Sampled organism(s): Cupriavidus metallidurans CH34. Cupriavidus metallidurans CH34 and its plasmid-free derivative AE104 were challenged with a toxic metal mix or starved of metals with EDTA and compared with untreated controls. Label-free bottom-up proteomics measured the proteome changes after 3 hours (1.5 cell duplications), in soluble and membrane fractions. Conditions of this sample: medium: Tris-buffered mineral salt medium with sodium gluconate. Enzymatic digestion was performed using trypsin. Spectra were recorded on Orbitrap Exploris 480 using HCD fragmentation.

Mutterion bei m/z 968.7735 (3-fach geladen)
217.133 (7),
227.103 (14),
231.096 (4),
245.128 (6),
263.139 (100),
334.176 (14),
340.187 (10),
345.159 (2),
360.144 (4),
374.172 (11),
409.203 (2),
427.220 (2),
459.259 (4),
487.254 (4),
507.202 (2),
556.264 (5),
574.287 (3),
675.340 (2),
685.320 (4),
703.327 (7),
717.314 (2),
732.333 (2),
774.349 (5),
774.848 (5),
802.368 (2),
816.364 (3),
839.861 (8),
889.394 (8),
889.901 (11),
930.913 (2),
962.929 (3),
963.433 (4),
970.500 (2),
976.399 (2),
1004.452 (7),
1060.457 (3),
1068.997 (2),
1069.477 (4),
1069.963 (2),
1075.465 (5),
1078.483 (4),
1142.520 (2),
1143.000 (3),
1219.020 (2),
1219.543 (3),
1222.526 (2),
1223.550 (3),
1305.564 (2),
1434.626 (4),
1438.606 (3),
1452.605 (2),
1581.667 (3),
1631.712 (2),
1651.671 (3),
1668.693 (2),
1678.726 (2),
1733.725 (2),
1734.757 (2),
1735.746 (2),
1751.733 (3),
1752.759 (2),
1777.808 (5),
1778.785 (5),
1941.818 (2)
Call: FPELSEPYEGFHNMVFTEESTVAPF (prob. 0.99)
PTMs: none | Chemical formula: C135H186N28O42S | Calculated monoisotopic mass: 2903.3000 Da | Precursor error: -0.5 ppm | Intensity explained: 75% | Cleavages seen: 14 of 24 | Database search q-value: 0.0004 | Protein: O-Acetylhomoserine sulfhydrylase (metY, Q1LPA6) | Protein's organism: Cupriavidus metallidurans | Specificity: one end was not made by the enzyme | Residues whose order the peaks leave open: F1-P2, P7-Y8, E9-H12, T17-E19, S20-V22, P24-F25
Annotated peaks:
ion	m/z
a2	217.13
int. PE	227.10
int. TE	231.10
b2	245.13
y2	263.14
y3	334.18
int. PEL	340.19
int. NMV	345.16
b3	374.17
int. PELS	427.22
a4	459.26
b4	487.25
int. PELSE	556.26
b5	574.29
b6-H2O	685.32
b6	703.33
b12^2	717.31
b13^2	774.35
b13^2 iso1	774.85
b14^2	839.86
b15^2	889.39
b15^2 iso1	889.90
b16^2	962.93
b8	963.43
b17-H2O^2	1004.45
b18-NH3^2	1069.48
b19^2	1142.52
b14	1678.73
b15	1777.81